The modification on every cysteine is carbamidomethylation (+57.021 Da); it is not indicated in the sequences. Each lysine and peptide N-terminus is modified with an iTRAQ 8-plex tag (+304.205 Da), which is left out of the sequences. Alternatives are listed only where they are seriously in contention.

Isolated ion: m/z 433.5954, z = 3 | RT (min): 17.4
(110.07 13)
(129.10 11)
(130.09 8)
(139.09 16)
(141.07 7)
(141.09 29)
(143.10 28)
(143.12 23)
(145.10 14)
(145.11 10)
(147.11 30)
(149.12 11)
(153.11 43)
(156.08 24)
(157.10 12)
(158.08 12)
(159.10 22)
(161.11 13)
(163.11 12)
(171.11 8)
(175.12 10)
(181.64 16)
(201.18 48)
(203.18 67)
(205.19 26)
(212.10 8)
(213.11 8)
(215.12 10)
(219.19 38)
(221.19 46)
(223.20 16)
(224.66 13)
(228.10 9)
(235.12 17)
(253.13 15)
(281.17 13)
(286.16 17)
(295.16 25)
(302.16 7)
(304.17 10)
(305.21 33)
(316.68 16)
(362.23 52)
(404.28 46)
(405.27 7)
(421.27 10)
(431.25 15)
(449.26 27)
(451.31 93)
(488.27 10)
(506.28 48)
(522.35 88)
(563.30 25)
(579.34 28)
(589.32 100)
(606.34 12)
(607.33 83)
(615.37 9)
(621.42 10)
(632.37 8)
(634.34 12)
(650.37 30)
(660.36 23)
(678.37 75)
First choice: GSGTAVAK
Conf.: probable
Competing matches: nothing close
Modifications: only the fixed ones | Error: -13.2 ppm | Matched intensity: 45% | Backbone bonds with an ion: 7 of 7 | Termini: one end was not made by the enzyme
Annotation: 451.31 y1, 522.35 y2, 621.42 y3, 362.23 b1, 449.26 b2, 506.28 b3, 607.33 b4, 678.37 b5, 431.25 b2-H2O, 488.27 b3-H2O, 589.32 b4-H2O, 660.36 b5-H2O, 421.27 a2, 579.34 a4, 650.37 a5, 305.21 intact tag

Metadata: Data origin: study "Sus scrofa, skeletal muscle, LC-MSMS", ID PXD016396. The sample material stems from Sus scrofa domesticus. Sample conditions: run type: fraction series; strain: Duroc x Landrace x Large White crossbred; material: longissimus dorsi skeletal muscle; multiplexed diets: control (1.31% lysine), lysine deficiency (0.83% lysine), lysine rescue, pooled reference; fraction: 10. The protease here was trypsin. Instrument = Orbitrap Fusion; fragmentation = HCD.